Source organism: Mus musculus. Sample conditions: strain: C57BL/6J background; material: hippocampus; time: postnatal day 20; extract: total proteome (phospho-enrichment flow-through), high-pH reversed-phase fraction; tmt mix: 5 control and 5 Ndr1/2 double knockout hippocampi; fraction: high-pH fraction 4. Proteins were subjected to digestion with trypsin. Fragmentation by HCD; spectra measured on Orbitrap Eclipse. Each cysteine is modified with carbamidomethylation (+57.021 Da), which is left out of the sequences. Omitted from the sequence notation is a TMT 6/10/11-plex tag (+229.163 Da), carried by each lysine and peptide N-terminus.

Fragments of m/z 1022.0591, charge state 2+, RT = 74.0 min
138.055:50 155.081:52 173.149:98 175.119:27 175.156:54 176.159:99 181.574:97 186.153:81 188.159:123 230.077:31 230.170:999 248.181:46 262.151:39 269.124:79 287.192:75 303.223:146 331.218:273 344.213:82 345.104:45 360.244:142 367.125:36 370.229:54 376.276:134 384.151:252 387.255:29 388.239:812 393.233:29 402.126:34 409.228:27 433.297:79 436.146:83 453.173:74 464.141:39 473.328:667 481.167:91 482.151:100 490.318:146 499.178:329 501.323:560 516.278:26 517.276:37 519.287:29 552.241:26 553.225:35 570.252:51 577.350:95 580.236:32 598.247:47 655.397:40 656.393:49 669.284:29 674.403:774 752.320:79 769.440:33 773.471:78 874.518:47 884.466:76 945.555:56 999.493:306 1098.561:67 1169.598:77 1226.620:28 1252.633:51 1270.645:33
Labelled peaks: {"y1": 376.28, "y2": 433.30, "y3": 490.32, "y4": 577.35, "y5": 674.40, "y6": 773.47, "y7": 874.52, "y8": 945.56, "b1": 331.22, "b2": 388.24, "b3": 501.32, "b5": 655.40, "b6": 769.44, "b7": 884.47, "b8": 999.49, "b9": 1098.56, "b10": 1169.60, "b11": 1270.65, "y5-H2O": 656.39, "b2-H2O": 370.23, "b11-H2O": 1252.63, "a1": 303.22, "a2": 360.24, "a3": 473.33, "int PG": 155.08, "int ND": 230.08, "int PGN": 269.12, "int NDD": 345.10, "int PGND": 384.15, "int GNDD": 402.13, "int PGNDD": 499.18, "int PGNDDV": 598.25, "whole tag": 230.17}
Interpretation: TGLPGNDDVATVPSGGK (99%)
Mods: only the fixed ones
Molecular formula: C82[13C]8H149N21[15N]2O30
Precursor error: -0.7 ppm
Explained intensity: 79%
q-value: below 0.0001